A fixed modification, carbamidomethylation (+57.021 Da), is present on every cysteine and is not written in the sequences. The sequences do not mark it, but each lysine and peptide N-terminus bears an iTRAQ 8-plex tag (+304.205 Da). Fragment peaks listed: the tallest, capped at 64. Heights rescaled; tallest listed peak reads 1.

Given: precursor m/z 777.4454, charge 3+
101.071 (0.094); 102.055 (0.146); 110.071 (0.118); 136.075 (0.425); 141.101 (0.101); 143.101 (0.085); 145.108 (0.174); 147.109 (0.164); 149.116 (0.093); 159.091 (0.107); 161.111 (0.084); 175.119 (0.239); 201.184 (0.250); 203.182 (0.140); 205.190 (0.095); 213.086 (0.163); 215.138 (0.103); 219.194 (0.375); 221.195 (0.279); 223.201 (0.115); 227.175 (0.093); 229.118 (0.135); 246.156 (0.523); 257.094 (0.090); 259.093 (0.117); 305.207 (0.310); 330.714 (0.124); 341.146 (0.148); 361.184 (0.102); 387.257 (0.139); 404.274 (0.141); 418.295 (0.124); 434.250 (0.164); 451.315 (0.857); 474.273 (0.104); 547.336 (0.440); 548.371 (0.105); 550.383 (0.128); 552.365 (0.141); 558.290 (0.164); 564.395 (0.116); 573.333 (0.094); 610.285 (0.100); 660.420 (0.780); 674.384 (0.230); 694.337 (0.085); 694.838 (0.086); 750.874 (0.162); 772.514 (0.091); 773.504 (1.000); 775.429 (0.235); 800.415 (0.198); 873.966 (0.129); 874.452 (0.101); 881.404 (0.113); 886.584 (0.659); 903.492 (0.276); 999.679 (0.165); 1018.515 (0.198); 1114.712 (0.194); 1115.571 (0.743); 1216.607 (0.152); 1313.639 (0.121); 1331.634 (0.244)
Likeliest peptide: ELILLIDTPDQTTVLDAR 0.99
Mods: only the fixed ones; Formula: C96[13C]7H176N25[15N]O34; Precursor mass error: +4.1 ppm; Explained intensity: 55%; Backbone bonds with an ion: 17 of 17; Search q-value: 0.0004; Protein match: Uncharacterized protein (PHATRDRAFT_48750, B7G889); Organism: Phaeodactylum tricornutum
Interpreted peaks: [(101.071, "Imm-Q"), (102.055, "Imm-E"), (175.119, "y1"), (213.086, "internal PD"), (227.175, "internal LI"), (229.118, "internal ID"), (246.156, "y2"), (341.146, "internal PDQ"), (361.184, "y3"), (434.250, "b1"), (474.273, "y4"), (547.336, "b2"), (558.290, "y10(2+)"), (573.333, "y5"), (660.420, "b3"), (674.384, "y6"), (773.504, "b4"), (775.429, "y7"), (886.584, "b5"), (903.492, "y8"), (999.679, "b6"), (1018.515, "y9"), (1114.712, "b7"), (1115.571, "y10"), (1216.607, "y11"), (1313.639, "y12-H2O"), (1331.634, "y12")]

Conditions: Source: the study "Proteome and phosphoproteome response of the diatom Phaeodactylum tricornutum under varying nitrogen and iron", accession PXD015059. Sample origin: Phaeodactylum tricornutum. Sample conditions: material: cells. Proteolytic enzyme: trypsin. Instrument | LTQ Orbitrap Velos.